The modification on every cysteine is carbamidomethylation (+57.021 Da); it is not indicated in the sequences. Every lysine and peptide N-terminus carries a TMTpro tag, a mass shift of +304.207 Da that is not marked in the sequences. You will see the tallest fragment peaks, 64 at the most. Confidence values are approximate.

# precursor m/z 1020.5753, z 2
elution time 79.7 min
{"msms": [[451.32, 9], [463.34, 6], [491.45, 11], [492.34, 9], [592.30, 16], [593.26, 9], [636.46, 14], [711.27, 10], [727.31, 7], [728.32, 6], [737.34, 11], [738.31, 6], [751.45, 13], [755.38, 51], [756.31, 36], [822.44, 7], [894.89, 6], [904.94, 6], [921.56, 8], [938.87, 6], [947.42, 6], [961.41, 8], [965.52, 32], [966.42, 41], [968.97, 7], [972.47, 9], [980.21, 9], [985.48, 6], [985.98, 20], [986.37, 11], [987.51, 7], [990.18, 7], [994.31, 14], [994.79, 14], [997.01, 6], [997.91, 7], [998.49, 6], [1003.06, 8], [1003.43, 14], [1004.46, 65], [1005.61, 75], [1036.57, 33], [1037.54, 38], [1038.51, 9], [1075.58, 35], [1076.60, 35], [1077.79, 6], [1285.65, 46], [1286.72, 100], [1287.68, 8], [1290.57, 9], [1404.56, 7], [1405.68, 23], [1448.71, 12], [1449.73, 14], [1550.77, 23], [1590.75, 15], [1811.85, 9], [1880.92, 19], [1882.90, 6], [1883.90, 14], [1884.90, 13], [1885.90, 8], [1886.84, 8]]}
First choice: WTYPIAPGVDNAK, probability 0.99
Modifications: only the fixed ones
Molecular formula: C83[13C]14H148N18[15N]4O25
Calculated mass: 2039.1337 Da
Mass error: +1.1 ppm
Share of listed intensity explained: 34%
Protein match: Pyrrolo-quinoline quinone repeat domain-containing protein (KY5_3345c, A0A291QA52)
Residues: 420-432
Organism: Streptomyces formicae
Residues the ladder does not order: P4-I5, P7-V9, N11-A12
Interpreted peaks: 1004.46 y7+, 755.38 b3+, 1285.65 y10+, 1075.58 y8+, 1036.57 b6+, 965.52 b5+, 592.30 b2+, 636.46 y3+, 1449.73 y11+ M+1, 751.45 y4+, 1448.71 y11+, 737.34 b3-H2O+, 491.45 b1+, 451.32 y1+, 727.31 a3+, 463.34 a1+, 947.42 b5-H2O+

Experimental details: Sample organism: Streptomyces formicae. Digestion protease: trypsin. Setup: Orbitrap Eclipse, CID. Fragment m/z values are accurate only to about 0.5.